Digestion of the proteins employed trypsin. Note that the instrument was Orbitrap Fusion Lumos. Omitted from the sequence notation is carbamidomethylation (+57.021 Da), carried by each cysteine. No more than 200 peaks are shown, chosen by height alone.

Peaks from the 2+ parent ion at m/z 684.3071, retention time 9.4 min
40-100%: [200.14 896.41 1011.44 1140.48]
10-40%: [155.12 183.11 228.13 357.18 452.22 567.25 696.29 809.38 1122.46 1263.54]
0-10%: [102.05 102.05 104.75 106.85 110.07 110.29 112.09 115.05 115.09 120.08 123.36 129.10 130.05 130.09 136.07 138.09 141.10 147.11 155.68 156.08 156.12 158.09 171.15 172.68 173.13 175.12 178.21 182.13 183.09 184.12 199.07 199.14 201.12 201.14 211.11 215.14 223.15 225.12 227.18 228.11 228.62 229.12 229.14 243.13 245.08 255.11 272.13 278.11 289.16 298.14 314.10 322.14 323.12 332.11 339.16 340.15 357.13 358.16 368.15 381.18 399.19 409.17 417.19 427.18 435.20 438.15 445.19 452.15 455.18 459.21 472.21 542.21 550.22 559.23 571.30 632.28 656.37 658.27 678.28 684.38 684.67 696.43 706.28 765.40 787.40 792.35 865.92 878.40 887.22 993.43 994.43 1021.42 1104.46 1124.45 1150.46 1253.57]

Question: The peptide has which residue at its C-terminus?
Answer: Arginine [R].

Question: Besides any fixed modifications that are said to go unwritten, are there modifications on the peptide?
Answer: Modifications to report: none.

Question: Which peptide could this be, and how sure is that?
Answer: NLEDSLEDYNR, probability 99%

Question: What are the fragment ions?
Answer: 175.12 y1+, 289.16 y2+, 452.22 y3+, 567.25 y4+, 696.29 y5+, 809.38 y6+, 896.41 y7+, 1011.44 y8+, 1140.48 y9+, 1253.57 y10+, 228.13 b2+, 357.18 b3+, 472.21 b4+, 559.23 b5+, 158.09 y1-NH3+, 272.13 y2-NH3+, 435.20 y3-NH3+, 550.22 y4-NH3+, 792.35 y6-NH3+, 878.40 y7-H2O+, 993.43 y8-H2O+, 1122.46 y9-H2O+, 211.11 b2-NH3+, 339.16 b3-H2O+, 340.15 b3-NH3+, 455.18 b4-NH3+, 542.21 b5-NH3+, 200.14 a2+, 173.13 internal-SL-CO, 183.11 internal-SL-H2O, 201.12 internal-SL, 215.14 internal-LE-CO, 225.12 internal-LE-H2O, 243.13 internal-LE, 245.08 internal-ED, 278.11 internal-YN, 314.10 internal-EDS-H2O, 332.11 internal-EDS, 358.16 internal-LED, 445.19 internal-LEDS, 102.05 Imm-E, 112.09 Imm-R-NH3, 136.07 Imm-Y, 184.12 internal-SL-H2O isotope, 201.14 a2+ isotope, 229.14 b2+ isotope, 994.43 y8-H2O+ isotope